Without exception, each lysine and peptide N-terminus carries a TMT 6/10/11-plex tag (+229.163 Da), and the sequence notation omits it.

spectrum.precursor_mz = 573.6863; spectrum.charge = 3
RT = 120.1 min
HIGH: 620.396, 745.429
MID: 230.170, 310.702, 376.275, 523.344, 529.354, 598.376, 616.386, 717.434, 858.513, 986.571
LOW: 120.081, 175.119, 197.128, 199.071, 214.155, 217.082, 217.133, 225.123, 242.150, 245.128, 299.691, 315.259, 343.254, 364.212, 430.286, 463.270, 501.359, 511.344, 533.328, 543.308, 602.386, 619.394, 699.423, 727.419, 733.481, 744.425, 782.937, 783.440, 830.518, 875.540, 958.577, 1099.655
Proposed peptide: ISVSELQIPFK
Confidence: 0.99
Next best: n/a
Modified residues: only the fixed ones; Precursor mass error: -0.8 ppm; Protein's organism: Drosophila melanogaster; Order not shown by the fragments: none
Matched peaks: [(376.275, "y_1"), (523.344, "y_2"), (620.396, "y_3"), (310.702, "y_3++"), (733.481, "y_4"), (343.254, "b_1"), (430.286, "b_2"), (529.354, "b_3"), (616.386, "b_4"), (745.429, "b_5"), (858.513, "b_6"), (986.571, "b_7"), (1099.655, "b_8"), (602.386, "y_3-H2O"), (511.344, "b_3-H2O"), (598.376, "b_4-H2O"), (727.419, "b_5-H2O"), (315.259, "a_1"), (501.359, "a_3"), (717.434, "a_5"), (830.518, "a_6"), (958.577, "a_7"), (199.071, "int(SE-H2O)"), (214.155, "int(LQ-CO)"), (217.082, "int(SE)"), (217.133, "int(PF-CO)"), (242.150, "int(LQ)"), (245.128, "int(PF)"), (120.081, "imm(F)"), (230.170, "whole tag")]

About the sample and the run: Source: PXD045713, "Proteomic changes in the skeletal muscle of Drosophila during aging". Sampled organism(s): Drosophila melanogaster. Experimental condition: run type: fraction series; strain: w1118; material: thorax (skeletal muscle), male; mixed conditions: age 1 week and 8 weeks; fraction: 8. The proteins were cleaved with trypsin. The fragmentation method was HCD, and the measurements were made on Orbitrap Fusion.